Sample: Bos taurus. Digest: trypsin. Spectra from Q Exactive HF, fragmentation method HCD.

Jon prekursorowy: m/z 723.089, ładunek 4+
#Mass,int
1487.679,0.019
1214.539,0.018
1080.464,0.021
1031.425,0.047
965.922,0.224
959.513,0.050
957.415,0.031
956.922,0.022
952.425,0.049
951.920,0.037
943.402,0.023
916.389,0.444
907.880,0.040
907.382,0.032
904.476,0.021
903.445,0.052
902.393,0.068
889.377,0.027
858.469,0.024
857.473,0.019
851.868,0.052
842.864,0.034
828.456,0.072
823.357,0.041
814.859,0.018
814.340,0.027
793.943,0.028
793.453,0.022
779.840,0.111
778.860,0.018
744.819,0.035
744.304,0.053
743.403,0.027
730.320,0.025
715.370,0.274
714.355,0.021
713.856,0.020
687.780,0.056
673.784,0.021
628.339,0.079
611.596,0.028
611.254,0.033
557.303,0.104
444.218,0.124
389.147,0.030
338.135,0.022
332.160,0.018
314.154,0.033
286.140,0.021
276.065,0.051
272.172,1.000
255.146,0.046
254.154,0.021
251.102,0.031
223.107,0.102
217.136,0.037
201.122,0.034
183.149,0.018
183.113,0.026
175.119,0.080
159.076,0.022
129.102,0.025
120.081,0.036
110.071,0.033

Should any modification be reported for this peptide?
Yes, modified as follows: carbamidomethylation on C1 and carbamidomethylation on C11.

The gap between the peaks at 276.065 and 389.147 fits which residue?
A difference of 113.082 is observed; it matches leucine or isoleucine (L/I), residue mass 113.084.

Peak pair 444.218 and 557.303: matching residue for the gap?
The distance between the peaks is 113.085, which fits the residue mass of leucine or isoleucine (L/I), 113.084.

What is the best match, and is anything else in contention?
C(cam)DLSYLHTSHC(cam)LASGEVMISALGDPR, probability 0.99

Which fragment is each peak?
* 175.12 = y(1) +R
* 272.17 = y(2) +P
* 444.22 = y(4) +GD
* 557.30 = y(5) +L
* 628.34 = y(6) +A
* 715.37 = y(7) +S
* 828.46 = y(8) +I
* 276.07 = b(2) +C(cam)D
* 389.15 = b(3) +L
* 889.38 = b(7)
* 687.78 = b(11)++
* 779.84 = b(13)++ +LA
* 823.36 = b(14)++ +S
* 851.87 = b(15)++ +G
* 916.39 = b(16)++ +E
* 965.92 = b(17)++ +V
* 255.15 = y(2)-NH3
* 842.86 = b(15)-H2O++
* 907.38 = b(16)-H2O++
* 956.92 = b(17)-H2O++
* 159.08 = internal-AS
* 183.11 = internal-LS-H2O
* 201.12 = internal-LS
* 223.11 = internal-SY-CO
* 251.10 = internal-SY
* 286.14 = internal-GEV
* 110.07 = Imm-H
* 907.88 = b(16)-H2O++ M+1

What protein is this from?
Methanethiol oxidase (SELENBP1, Q2KJ32), residues 131 to 156.